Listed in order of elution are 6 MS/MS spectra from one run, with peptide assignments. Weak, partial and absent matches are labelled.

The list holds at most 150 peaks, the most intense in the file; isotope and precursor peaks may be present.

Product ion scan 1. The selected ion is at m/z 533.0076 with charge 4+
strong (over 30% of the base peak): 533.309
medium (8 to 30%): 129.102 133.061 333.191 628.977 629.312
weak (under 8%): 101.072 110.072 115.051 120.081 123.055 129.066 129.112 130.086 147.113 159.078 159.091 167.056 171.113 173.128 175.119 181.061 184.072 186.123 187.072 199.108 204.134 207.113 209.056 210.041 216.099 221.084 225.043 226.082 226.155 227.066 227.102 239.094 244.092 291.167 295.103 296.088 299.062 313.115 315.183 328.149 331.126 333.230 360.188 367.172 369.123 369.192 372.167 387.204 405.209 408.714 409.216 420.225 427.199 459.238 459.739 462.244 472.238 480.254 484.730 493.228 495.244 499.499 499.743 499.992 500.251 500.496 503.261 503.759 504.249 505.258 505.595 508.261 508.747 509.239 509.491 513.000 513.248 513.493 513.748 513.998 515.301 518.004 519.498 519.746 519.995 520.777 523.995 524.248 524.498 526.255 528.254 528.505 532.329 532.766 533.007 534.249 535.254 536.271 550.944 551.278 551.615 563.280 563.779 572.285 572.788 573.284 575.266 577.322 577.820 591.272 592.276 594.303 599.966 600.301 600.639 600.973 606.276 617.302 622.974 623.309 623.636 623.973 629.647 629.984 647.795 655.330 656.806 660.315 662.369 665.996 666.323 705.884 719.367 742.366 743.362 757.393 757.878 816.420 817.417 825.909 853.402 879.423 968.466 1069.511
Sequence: DQSFHVRDPETPKGENSGK isolated at M+1 (0.99)
Monoisotopic mass: 2126.9981 Da; Organism: Marchantia polymorpha; Observed mass: 2128.001 Da (M+1 peak); Stretches of unproven order: D1-Q2, R7-D8, P9-E10, G14-E15
Ions assigned:
mz,ion
101.072,immonium Q
110.072,immonium H
120.081,immonium F
129.102,y1-H2O
129.112,immonium R
130.086,y1-NH3
147.113,y1
186.123,y2-H2O
204.134,y2
216.099,a2
226.082,b2-H2O
227.066,b2-NH3
244.092,b2
291.167,y3
313.115,b3-H2O
328.149,internal PET
331.126,b3
360.188,y7++
372.167,internal SFH
405.209,y4
408.714,y8++
409.216,y8++ M+1
427.199,b7-NH3++
459.238,y9++
459.739,y9++ M+1
472.238,y13+++
493.228,b8++
505.258,y14+++
505.595,y14+++ M+1
508.261,internal HVRD
513.248,b13+++
528.254,parent-H2O++++
528.505,parent-NH3++++
550.944,y15+++
551.278,y15+++ M+1
551.615,y15+++ M+2
563.280,y11-H2O++
563.779,y11-H2O++ M+1
572.285,y11++
572.788,y11++ M+1
573.284,y11++ M+2
575.266,b15+++
591.272,y6
592.276,y6 M+1
599.966,y16+++
600.301,y16+++ M+1
600.639,y16+++ M+2
600.973,y16+++ M+3
606.276,b10++
628.977,y17+++
629.312,y17+++ M+1
629.647,y17+++ M+2
629.984,y17+++ M+3
647.795,b11-H2O++
719.367,y7
816.420,y8
817.417,y8 M+1
825.909,y15++
853.402,b7-NH3

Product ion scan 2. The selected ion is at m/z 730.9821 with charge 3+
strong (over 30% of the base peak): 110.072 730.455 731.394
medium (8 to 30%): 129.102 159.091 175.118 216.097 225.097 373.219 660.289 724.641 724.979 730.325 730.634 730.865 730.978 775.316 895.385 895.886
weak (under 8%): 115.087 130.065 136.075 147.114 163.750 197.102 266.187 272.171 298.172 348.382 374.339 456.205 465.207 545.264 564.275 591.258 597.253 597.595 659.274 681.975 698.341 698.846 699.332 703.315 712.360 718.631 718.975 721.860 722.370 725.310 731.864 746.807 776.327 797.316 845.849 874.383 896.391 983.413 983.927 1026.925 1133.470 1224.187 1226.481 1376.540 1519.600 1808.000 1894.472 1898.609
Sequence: HSTSSWKDEEEVDDGDTPR isolated at M+1 (0.99)
Monoisotopic mass: 2188.9145 Da; Observed mass: 2189.924 Da (M+1 peak); Stretches of unproven order: T3-S5, W6-K7, G15-D16
Ions assigned:
mz,ion
110.072,immonium H
159.091,immonium W
175.118,y1
197.102,a2
225.097,b2
272.171,y2
373.219,y3
456.205,b8-H2O++
465.207,b8++
545.264,y5
660.289,y6
724.641,parent-H2O+++
724.979,parent-H2O+++ M+1
725.310,parent-H2O+++ M+2
775.316,y7
845.849,y14++
874.383,y8
983.413,y17++
1026.925,y18++
1376.540,y12

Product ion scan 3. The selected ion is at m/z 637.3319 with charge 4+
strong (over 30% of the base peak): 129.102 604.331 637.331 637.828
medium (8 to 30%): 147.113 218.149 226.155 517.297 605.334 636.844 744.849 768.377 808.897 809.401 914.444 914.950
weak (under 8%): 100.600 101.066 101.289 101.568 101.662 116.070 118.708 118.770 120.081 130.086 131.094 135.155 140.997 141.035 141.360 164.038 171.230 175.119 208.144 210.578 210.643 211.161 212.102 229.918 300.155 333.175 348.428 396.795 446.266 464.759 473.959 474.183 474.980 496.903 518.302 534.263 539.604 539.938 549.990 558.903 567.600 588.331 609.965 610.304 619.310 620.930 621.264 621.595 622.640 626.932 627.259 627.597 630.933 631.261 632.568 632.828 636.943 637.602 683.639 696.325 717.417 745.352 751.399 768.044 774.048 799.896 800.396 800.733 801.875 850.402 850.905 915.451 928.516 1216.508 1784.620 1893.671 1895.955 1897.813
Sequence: KPPPTPEEKRPEDDPNLSALDAK isolated at M+2 (0.90)
Monoisotopic mass: 2543.2867 Da; Organism: Marchantia polymorpha; Observed mass: 2545.298 Da (M+2 peak); Stretches of unproven order: K1-P2, P3-D13, P15-N16
Ions assigned:
mz,ion
101.066,y2-NH3++
129.102,y1-H2O
130.086,y1-NH3
147.113,y1
208.144,b2-H2O
212.102,internal PN
218.149,y2
226.155,b2
300.155,internal ALD
333.175,y3
446.266,y4
464.759,y9++
517.297,y5
518.302,y5 M+1
539.604,b14+++
539.938,b14+++ M+1
604.331,y6
605.334,y6 M+1
609.965,b16+++
610.304,b16+++ M+1
619.310,internal PPPTPE
632.568,parent-NH3++++
717.417,y7
751.399,b13++
799.896,b14-H2O++
800.396,b14-NH3++
808.897,b14++
809.401,b14++ M+1
914.444,b16++
914.950,b16++ M+1
915.451,b16++ M+2
928.516,y9

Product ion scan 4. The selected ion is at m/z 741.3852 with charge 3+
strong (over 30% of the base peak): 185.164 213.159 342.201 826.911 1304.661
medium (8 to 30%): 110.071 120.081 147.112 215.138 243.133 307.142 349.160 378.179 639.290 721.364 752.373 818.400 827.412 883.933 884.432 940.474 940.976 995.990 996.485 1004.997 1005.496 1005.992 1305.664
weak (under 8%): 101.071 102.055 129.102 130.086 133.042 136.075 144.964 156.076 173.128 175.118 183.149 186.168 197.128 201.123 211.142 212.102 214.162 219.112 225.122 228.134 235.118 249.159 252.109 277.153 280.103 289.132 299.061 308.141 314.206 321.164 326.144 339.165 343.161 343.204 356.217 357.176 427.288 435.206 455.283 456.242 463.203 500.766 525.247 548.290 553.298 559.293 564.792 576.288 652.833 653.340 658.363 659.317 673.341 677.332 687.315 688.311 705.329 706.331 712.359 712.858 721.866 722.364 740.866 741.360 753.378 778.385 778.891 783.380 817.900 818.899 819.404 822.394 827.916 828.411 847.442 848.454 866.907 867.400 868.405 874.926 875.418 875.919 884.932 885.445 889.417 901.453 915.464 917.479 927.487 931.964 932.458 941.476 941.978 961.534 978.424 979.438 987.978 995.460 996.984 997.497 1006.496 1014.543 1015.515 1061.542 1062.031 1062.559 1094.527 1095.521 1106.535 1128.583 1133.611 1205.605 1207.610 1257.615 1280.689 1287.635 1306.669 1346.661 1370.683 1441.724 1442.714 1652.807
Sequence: VLEINPNHPIVQDLNFAC(+57.02)K isolated at M+1 (0.99)
Monoisotopic mass: 2220.1361 Da; Observed mass: 2221.134 Da (M+1 peak); Stretches of unproven order: none
Ions assigned:
mz,ion
101.071,immonium Q
102.055,immonium E
110.071,immonium H
120.081,immonium F
129.102,y1-H2O
130.086,y1-NH3
133.042,immonium C(cam)
147.112,y1
183.149,internal PI-CO
185.164,a2
186.168,a2 M+1
211.142,internal PI
212.102,internal NP
213.159,b2
214.162,b2 M+1
215.138,internal LE-CO
219.112,internal FA
225.122,internal LE-H2O
228.134,internal IN
235.118,internal HP
243.133,internal LE
252.109,internal NH
289.132,y2-H2O
307.142,y2
314.206,a3
326.144,internal NPN
339.165,internal EIN-H2O
342.201,b3
343.161,internal VQD
343.204,b3 M+1
349.160,internal PNH
356.217,internal LEI
357.176,internal EIN
378.179,y3
427.288,a4
455.283,b4
456.242,internal IVQD
463.203,internal NPNH
525.247,y4
553.298,internal PIVQD
559.293,internal PNHPI
639.290,y5
652.833,y11++
653.340,y11++ M+1
658.363,internal PNHPIV
712.359,y12-H2O++
712.858,y12-H2O++ M+1
721.364,y12++
721.866,y12++ M+1
722.364,y12++ M+2
752.373,y6
753.378,y6 M+1
778.385,y13++
778.891,y13++ M+1
817.900,y14-H2O++
818.400,y14-NH3++
818.899,y14-NH3++ M+1
819.404,y14-NH3++ M+2
826.911,y14++
827.412,y14++ M+1
827.916,y14++ M+2
828.411,y14++ M+3
867.400,y7
868.405,y7 M+1
874.926,y15-H2O++
875.418,y15-NH3++
875.919,y15-NH3++ M+1
883.933,y15++
884.432,y15++ M+1
884.932,y15++ M+2
917.479,b8
931.964,y16-NH3++
932.458,y16-NH3++ M+1
940.474,y16++
940.976,y16++ M+1
941.476,y16++ M+2
941.978,y16++ M+3
978.424,y8-NH3
995.460,y8
995.990,y17-H2O++
996.485,y17-NH3++
996.984,y17-NH3++ M+1
1004.997,y17++
1005.496,y17++ M+1
1005.992,y17++ M+2
1006.496,y17++ M+3
1061.542,y18++
1094.527,y9
1095.521,y9 M+1
1207.610,y10
1287.635,y11-NH3
1304.661,y11
1305.664,y11 M+1
1306.669,y11 M+2
1441.724,y12
1652.807,y14

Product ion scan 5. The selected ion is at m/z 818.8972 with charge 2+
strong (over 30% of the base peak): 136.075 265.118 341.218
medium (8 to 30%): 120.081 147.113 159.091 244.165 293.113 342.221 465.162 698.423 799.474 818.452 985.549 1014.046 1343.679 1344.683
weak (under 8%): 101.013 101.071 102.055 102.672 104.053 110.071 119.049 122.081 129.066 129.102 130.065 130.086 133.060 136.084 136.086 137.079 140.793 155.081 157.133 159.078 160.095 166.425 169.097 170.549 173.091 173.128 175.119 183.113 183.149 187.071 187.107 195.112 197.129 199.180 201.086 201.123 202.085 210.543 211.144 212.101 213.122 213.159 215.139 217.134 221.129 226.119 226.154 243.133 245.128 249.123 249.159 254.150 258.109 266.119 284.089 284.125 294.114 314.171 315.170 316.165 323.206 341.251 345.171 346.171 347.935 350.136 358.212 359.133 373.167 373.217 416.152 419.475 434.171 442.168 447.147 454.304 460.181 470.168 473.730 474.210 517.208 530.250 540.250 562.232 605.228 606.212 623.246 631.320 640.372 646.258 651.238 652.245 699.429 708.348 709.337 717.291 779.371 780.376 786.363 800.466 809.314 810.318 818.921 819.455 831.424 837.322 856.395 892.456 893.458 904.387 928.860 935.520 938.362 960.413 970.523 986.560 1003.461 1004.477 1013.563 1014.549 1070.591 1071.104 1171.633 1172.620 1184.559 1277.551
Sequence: YEGDWWTPFLPPK isolated at M+1 (0.99)
Monoisotopic mass: 1634.7769 Da; Observed mass: 1635.780 Da (M+1 peak); Stretches of unproven order: Y1-E2, P8-F9
Ions assigned:
mz,ion
102.055,immonium E
120.081,immonium F
129.102,y1-H2O
130.086,y1-NH3
136.075,immonium Y
137.079,immonium Y M+1
147.113,y1
159.091,immonium W
160.095,immonium W M+1
183.149,internal LP-CO
187.071,internal EG
195.112,internal PP
211.144,internal LP
217.134,internal PF-CO
226.154,y2-H2O
244.165,y2
245.128,internal PF
265.118,a2
266.119,a2 M+1
293.113,b2
294.114,b2 M+1
323.206,y3-H2O
341.218,y3
342.221,y3 M+1
345.171,internal WW-CO
350.136,b3
358.212,internal PFL
359.133,internal GDW
373.167,internal WW
447.147,b4-H2O
454.304,y4
465.162,b4
474.210,internal WWT
623.246,a5
651.238,b5
652.245,b5 M+1
698.423,y6
699.429,y6 M+1
799.474,y7
837.322,b6
938.362,b7
985.549,y8
986.560,y8 M+1
1171.633,y9
1277.551,b10-H2O
1343.679,y11
1344.683,y11 M+1

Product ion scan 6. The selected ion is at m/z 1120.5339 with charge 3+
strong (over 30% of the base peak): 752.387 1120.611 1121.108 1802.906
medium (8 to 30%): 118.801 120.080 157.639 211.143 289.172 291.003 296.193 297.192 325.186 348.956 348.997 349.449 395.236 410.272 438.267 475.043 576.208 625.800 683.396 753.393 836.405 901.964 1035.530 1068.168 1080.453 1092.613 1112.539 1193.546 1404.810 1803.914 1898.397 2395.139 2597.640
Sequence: EM(+15.99)GFGDIQSVLGASAVSGFFASAC(+57.02)SLPFDFVK isolated at M+2 (0.50)
Observed mass: 3358.580 Da (M+2 peak)
Ions assigned:
mz,ion
120.080,immonium F
752.387,y6
753.393,y6 M+1
1080.453,b10
1112.539,y9
1193.546,b11

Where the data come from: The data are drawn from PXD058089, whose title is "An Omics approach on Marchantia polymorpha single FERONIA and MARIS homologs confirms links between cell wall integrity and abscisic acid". Sample: Marchantia polymorpha. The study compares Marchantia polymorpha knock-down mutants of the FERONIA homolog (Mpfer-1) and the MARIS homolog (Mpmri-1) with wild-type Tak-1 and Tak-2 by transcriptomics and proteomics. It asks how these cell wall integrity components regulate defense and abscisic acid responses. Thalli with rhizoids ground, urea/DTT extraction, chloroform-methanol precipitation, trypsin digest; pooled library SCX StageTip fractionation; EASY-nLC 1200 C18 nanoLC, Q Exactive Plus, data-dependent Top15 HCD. Recorded for this sample: run type: fraction series; material: thallus with rhizoids; pooled conditions: Tak-1, Tak-2, Mpfer-1, Mpmri-1; extract: strong cation exchange fractionation; fraction: SCX fraction 8. The protein sample was treated with trypsin for digestion. The fragmentation method was HCD, and the measurements were made on Q Exactive Plus.